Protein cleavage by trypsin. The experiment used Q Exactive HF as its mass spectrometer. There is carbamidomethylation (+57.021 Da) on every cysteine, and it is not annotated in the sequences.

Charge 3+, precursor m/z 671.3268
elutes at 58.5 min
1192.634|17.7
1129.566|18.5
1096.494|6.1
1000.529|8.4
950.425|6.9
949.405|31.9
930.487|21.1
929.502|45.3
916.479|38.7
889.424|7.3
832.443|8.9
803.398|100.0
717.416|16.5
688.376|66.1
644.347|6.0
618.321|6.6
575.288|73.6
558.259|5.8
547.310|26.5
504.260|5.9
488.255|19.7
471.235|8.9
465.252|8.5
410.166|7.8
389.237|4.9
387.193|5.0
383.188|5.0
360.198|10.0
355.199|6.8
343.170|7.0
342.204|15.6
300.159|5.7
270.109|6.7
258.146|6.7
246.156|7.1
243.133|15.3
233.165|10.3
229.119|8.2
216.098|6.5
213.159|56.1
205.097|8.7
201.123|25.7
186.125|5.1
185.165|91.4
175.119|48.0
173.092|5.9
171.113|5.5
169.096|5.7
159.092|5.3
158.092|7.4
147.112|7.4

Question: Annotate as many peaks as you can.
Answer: y1 175.119, y2 246.156, y3 360.198, y4 488.255, y5 575.288, y6 688.376, y7 803.398, y8 916.479, b2 205.097, b6 618.321, b10 949.405, b11 1096.494, y1-NH3 158.092, y3-NH3 343.170, y4-NH3 471.235, y5-NH3 558.259, int GK 186.125, int IS 201.123, int SQ 216.098, int LN(deam) 229.119, int IDI 342.204

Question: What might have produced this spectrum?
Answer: FGGKLN(deam)GCGGFIDISQNAR
How sure: 95%